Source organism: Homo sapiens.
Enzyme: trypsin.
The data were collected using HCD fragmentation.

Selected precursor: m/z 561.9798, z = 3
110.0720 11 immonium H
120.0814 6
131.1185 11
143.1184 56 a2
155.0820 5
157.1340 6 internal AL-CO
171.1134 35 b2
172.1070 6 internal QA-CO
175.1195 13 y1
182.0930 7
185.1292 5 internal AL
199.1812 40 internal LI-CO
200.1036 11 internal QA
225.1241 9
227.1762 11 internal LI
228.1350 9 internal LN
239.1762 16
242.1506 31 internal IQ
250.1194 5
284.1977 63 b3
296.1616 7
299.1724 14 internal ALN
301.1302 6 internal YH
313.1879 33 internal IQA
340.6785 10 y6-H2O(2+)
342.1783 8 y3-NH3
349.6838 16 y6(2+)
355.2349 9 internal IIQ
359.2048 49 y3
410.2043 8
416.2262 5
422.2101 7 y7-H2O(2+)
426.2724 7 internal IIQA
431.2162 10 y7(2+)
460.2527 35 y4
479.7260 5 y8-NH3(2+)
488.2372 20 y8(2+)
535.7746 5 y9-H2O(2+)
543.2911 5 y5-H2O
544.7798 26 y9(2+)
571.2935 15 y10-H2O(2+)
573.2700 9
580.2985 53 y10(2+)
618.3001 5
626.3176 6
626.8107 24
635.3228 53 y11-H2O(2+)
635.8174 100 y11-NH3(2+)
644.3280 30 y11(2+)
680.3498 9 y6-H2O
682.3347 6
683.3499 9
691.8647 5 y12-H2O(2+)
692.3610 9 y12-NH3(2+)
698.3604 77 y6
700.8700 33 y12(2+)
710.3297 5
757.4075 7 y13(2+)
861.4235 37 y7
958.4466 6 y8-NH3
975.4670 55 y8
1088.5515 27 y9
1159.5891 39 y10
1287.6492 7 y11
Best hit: GLIIQALNYHTTPSR
Confidence: confident
Could also be: none
PTMs: none | Chemical formula: C75H122N22O22 | Monoisotopic mass: 1682.9104 Da | Share of listed intensity explained: 89% | Cleavages seen: 11 of 14 | Protein's organism: Homo sapiens | Precursor neutral mass: 1682.918 Da | Residues the ladder does not order: G1-L2, H10-T11, P13-S14